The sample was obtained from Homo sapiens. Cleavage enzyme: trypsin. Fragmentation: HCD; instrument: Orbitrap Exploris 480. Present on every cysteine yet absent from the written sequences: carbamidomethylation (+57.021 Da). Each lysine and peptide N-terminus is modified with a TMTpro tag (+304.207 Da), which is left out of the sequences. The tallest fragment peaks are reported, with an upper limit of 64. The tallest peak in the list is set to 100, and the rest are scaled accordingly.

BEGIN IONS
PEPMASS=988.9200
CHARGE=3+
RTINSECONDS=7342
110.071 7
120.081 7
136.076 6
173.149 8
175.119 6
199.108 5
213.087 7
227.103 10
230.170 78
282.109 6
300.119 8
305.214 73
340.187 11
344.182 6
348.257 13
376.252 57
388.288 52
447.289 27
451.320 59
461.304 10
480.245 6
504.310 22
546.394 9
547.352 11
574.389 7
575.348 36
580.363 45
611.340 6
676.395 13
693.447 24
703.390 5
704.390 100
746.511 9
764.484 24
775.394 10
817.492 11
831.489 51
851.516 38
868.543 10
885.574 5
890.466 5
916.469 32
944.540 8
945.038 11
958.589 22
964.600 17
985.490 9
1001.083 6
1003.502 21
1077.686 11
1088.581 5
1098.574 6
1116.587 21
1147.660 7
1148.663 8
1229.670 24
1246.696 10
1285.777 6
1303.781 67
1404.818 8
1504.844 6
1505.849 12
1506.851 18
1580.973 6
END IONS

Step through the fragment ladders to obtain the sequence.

The precursor ion (m/z 988.9200, charge 3+) has a neutral mass of 2963.738 Da.

y-ion ladder, read starting at the C-terminus, from H2O plus a proton (19.018):
y1 451.320: +432.302 = K(+304.21)
y2 580.363: +129.043 = E
y3 693.447: +113.084 = L/I
y4 764.484: +71.037 = A
y5 851.516: +87.032 = S
y6 964.600: +113.084 = L/I
y7 1077.686: +113.086 = L/I
y9 1303.781: +226.095 = a gap, perhaps E + P
Going from the last y ion to the whole peptide (MH+): 1660.96 = a gap (residues unknown)

b ions, from the N-terminus, starting at a proton (1.007):
b1 376.252: +375.245 = A with the terminal +304.21
b2 447.289: +71.037 = A
b3 504.310: +57.021 = G
b4 575.348: +71.038 = A
b5 704.390: +129.042 = E
b7 916.469: +212.079 = a gap, perhaps D + P
b8 1003.502: +87.033 = S
b9 1116.587: +113.085 = L/I
b10 1229.670: +113.083 = L/I

From b 1229.670, y 1303.781 and the neutral mass: 432.30 = K(+304.21)

These singly charged ions give only part of the sequence: AAGAE[212.079]SLLK[226.095]LLSALEK. Leu and Ile weigh the same, so both are written L.

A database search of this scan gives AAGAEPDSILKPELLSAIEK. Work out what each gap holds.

212.079: PD, 212.080 by calculation
226.095: PE, 226.095 by calculation
Its calculated mass is 2963.736 Da, and the precursor gives 2963.738.

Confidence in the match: 0.99
Peak labels:
  704.390 b5
  305.214 tag ion
  1303.781 y9
  451.320 y1
  376.252 b1
  831.489 b11++
  580.363 y2
  851.516 y5
  575.348 b4
  916.469 b7
  447.289 b2
  693.447 y3
  764.484 y4
  1229.670 b10
  958.589 PDSILK internal
  504.310 b3
  1003.502 b8
  1116.587 b9
  964.600 y6
  676.395 a5
  348.257 a1
  945.038 b13++ M+1
  1077.686 y7
  340.187 PEL internal
  547.352 a4
  227.103 EP internal
  868.543 y10++
  746.511 SILK internal
  985.490 b8-H2O
  546.394 LK internal
  300.119 PDS internal
  944.540 b13++
  213.087 PD internal
  1001.083 b14++
  282.109 PDS-H2O internal
  611.340 PELLSA internal
  1098.574 b9-H2O
  1285.777 y9-H2O
  199.108 EP-CO internal